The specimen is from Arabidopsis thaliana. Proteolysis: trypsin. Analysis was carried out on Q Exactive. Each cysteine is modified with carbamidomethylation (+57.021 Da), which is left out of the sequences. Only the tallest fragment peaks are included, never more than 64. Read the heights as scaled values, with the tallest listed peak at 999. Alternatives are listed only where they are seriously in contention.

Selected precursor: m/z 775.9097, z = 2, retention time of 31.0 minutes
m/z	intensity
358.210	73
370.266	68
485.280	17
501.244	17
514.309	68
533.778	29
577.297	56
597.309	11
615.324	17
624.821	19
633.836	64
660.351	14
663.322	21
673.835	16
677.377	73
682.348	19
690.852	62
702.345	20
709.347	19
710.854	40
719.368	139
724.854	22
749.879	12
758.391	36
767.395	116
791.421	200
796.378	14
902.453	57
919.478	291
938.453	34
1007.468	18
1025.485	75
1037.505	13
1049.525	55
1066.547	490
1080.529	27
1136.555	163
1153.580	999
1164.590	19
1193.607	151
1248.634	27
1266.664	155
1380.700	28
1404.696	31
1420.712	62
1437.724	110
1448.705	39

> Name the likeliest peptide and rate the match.
* IGNLSFQNYRPNK [99%]

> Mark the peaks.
{"y9": 1153.580, "y8": 1066.547, "y7": 919.478, "y6": 791.421, "y9-NH3": 1136.555, "y10": 1266.664, "b10": 1193.607, "y12++": 719.368, "precursor-NH3++": 767.395, "y12": 1437.724, "y3": 358.210, "y5": 677.377, "y4": 514.309, "y10++": 633.836, "y12-NH3": 1420.712, "y11++": 690.852, "y7-NH3": 902.453, "y9++": 577.297, "y8-NH3": 1049.525, "y12-NH3++": 710.854, "b12": 1404.696, "y8++": 533.778, "y11": 1380.700, "y11-NH3++": 682.348, "y10-H2O++": 624.821, "b5": 485.280, "b6-NH3": 615.324, "y5-NH3": 660.351, "b9": 1037.505, "b10++": 597.309}

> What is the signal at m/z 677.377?
m/z 677.377, ion y5, the last 5 residues (YRPNK), charge 1+.

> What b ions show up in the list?
b5, b9, b10 and b12.

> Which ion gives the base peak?
m/z 1153.580 is y9: the last 9 residues (SFQNYRPNK), charge 1+.